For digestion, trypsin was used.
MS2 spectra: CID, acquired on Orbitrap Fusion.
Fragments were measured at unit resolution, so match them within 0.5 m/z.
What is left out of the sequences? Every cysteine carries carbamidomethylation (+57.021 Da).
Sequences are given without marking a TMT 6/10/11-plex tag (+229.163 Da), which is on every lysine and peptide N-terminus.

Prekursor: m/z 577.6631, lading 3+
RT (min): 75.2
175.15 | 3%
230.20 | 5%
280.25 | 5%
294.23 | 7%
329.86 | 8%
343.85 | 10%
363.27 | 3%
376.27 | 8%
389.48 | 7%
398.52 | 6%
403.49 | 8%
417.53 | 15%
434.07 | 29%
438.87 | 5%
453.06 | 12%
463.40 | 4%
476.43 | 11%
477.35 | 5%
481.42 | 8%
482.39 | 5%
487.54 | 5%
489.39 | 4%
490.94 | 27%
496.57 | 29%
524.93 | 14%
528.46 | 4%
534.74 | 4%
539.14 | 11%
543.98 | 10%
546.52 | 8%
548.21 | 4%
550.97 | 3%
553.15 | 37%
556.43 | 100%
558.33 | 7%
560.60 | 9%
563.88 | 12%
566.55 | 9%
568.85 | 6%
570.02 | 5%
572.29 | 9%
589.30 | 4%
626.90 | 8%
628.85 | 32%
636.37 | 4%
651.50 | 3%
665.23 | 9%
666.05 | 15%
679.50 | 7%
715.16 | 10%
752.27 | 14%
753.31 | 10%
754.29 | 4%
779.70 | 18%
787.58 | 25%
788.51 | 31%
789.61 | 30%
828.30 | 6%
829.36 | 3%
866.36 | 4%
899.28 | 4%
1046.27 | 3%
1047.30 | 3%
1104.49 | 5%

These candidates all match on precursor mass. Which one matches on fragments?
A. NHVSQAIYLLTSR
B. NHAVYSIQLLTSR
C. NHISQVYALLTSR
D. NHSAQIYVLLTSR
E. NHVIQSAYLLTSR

A - NHVSQAIYLLTSR.

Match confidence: very strong
Assigned peaks:
y1 175.15
b1 343.85
y3 363.27
b6 2+ 434.07
a2 453.06
b7-H2O 2+ or b2 481.42
y5-NH3 or b8 2+ 572.29
y5 589.30
b9 2+ 628.85
y6 752.27
b6 866.36